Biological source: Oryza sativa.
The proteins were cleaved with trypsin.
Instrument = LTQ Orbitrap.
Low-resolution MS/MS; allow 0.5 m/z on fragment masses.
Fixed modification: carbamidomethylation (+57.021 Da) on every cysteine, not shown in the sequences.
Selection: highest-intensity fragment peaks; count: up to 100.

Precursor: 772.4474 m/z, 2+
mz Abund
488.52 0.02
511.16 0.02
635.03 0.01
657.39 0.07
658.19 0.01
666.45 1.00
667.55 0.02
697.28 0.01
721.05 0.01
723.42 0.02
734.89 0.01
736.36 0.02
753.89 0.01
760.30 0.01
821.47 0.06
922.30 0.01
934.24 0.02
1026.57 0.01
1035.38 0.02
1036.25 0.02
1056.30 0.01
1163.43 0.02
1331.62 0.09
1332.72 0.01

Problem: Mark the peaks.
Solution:
657.39,y11-H2O++
666.45,y11++
821.47,y6
1035.38,y8
1036.25,y8 isotope
1331.62,y11
1332.72,y11 isotope

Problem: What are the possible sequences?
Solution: IVPAQTLWFDILK, very strong, 99%

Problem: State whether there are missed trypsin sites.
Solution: Missed cleavages: none.

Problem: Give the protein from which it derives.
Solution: Ribonucleoside-diphosphate reductase (Os06g0168600, Q0DE83), residues 383 to 395 (not unique: other genes encoding it, 1).

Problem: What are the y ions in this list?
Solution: y6, y8 and y11.

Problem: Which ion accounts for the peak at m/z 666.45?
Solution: Peak m/z 666.45 -> y11++: the last 11 residues (PAQTLWFDILK), charge 2+.